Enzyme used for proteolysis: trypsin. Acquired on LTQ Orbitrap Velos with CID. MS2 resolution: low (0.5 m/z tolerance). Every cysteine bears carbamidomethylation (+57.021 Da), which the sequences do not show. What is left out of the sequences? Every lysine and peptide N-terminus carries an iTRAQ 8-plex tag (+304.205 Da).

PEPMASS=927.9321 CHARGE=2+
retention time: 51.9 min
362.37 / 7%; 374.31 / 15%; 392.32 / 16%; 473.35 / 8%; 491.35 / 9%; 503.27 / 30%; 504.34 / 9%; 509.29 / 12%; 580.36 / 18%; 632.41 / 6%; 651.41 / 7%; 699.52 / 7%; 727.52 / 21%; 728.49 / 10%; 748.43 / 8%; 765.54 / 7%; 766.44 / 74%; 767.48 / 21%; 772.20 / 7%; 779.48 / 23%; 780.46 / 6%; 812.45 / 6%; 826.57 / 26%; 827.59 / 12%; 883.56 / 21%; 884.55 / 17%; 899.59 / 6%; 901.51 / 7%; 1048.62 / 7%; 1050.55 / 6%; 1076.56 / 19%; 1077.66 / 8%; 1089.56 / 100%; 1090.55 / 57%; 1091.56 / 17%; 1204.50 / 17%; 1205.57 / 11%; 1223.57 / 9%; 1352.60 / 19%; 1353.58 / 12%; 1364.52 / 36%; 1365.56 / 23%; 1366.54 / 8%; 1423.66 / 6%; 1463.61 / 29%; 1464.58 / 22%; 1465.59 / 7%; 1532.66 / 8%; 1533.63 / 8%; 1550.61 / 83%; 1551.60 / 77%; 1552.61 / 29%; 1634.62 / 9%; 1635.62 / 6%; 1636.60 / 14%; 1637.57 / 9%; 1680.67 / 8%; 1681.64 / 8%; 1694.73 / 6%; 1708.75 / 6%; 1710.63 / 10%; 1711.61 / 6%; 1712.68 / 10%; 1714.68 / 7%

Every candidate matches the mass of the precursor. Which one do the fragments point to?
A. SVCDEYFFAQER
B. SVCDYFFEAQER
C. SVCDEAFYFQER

Best fit: B
Matching b and y ions: 14 for A, 17 for B and 11 for C.

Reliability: near certain, 99%
Explained peaks: b1 = 392.32, b2-H2O = 473.35, b2 = 491.35, y4 = 503.27, y4 13C = 504.34, y5 = 632.41, b3 = 651.41, b4-H2O = 748.43, b4 = 766.44, b4 13C = 767.48, y6 = 779.48, y6 13C = 780.46, a5 = 901.51, a6 = 1048.62, b6 = 1076.56, b6 13C = 1077.66, y8 = 1089.56, y8 13C = 1090.55, y9 = 1204.50, b7 = 1223.57, b8 = 1352.60, b8 13C = 1353.58, y10 = 1364.52, y10 13C = 1365.56, b9 = 1423.66, y11 = 1463.61, y11 13C = 1464.58, b10-H2O = 1533.63, b11 = 1680.67, b11 13C = 1681.64